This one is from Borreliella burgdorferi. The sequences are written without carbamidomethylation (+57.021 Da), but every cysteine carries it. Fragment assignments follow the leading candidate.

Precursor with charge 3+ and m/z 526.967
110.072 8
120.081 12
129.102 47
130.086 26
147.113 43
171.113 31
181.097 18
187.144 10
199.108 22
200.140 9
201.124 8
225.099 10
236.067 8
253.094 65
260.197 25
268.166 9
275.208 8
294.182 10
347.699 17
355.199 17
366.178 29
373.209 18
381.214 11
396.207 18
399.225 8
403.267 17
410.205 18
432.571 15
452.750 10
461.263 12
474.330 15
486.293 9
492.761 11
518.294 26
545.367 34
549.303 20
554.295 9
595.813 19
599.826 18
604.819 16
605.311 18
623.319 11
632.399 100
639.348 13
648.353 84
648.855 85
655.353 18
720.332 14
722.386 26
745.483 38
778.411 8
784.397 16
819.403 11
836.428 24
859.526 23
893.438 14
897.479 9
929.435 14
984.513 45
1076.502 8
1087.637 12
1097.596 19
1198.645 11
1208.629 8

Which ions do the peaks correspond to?
y1 = 147.113 | y2 = 275.208 | y3 = 403.267 | y4 = 518.294 | y5 = 655.353 | y6 = 784.397 | y7 = 897.479 | y8 = 984.513 | y8^2+ = 492.761 | y9 = 1097.596 | y9^2+ = 549.303 | y10 = 1198.645 | y10^2+ = 599.826 | y11^2+ = 648.353 | y11^3+ = 432.571 | b2 = 171.113 | y1-H2O = 129.102 | y1-NH3 = 130.086 | y11-H2O^2+ = 639.348 | int GIP = 268.166 | int PTIS = 399.225 | imm H = 110.072 | y11^2+ iso1 = 648.855

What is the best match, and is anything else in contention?
IGIPTISIEHN[Deamidated]QKK
Probability correct: 98%
Other possibilities: none